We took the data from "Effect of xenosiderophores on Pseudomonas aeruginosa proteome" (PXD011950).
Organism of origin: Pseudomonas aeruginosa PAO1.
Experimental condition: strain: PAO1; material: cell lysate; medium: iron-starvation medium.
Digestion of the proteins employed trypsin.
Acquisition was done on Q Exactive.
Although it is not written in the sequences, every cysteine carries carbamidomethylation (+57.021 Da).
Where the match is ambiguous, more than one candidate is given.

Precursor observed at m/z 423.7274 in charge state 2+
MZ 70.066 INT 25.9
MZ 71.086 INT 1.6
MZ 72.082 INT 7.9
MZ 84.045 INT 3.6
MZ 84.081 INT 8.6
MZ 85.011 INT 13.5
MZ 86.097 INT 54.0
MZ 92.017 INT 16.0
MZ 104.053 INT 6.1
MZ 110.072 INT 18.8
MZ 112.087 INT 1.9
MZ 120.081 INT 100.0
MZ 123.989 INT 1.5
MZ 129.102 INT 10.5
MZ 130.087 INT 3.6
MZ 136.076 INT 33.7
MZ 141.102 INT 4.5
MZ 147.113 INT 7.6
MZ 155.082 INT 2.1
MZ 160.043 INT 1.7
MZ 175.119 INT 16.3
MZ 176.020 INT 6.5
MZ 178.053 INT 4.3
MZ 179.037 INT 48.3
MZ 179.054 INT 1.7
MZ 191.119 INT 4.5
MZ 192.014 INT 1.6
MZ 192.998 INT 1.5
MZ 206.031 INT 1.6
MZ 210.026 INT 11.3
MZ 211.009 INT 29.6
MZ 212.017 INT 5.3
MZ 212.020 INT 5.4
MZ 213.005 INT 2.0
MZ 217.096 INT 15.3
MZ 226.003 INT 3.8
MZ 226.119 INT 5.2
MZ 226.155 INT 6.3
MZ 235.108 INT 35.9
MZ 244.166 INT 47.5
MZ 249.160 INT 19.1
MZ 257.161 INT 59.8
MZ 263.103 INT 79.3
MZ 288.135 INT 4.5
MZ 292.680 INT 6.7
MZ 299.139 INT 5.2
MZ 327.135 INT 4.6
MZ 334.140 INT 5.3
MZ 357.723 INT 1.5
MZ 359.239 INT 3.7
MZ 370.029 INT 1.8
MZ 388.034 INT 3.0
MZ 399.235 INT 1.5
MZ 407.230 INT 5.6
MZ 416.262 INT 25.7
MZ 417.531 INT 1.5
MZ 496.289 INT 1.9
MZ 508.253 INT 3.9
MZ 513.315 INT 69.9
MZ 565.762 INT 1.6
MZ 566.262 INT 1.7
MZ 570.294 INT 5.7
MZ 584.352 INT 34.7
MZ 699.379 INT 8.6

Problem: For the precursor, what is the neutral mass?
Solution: By the relation M = (m/z − 1.00728) × 2, M is 845.440 Da.

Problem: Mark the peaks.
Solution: y1 +R (175.119); y3 +AL (359.239); y4 +G (416.262); y5 +P (513.315); y5(2+) (257.161); y6 +A (584.352); y6(2+) (292.680); y7 +D (699.379); b2 +FD (263.103); b3 +A (334.140); y4-NH3 (399.235); y5-NH3 (496.289); a2 (235.108); internal-PG (155.082); internal-APG (226.119); immonium P (70.066); immonium L/I (86.097); immonium R-NH3 (112.087); immonium F (120.081)

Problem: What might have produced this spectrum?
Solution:
* FDAPGALR | very strong

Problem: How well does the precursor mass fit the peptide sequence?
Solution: m/z calculated: 423.7271. Resulting error: +0.8 ppm.

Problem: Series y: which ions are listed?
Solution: y1, y3, y4, y5, y6 and y7.

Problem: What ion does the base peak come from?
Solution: m/z 120.081: immonium F, the immonium ion of phenylalanine.

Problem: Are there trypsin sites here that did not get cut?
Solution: No.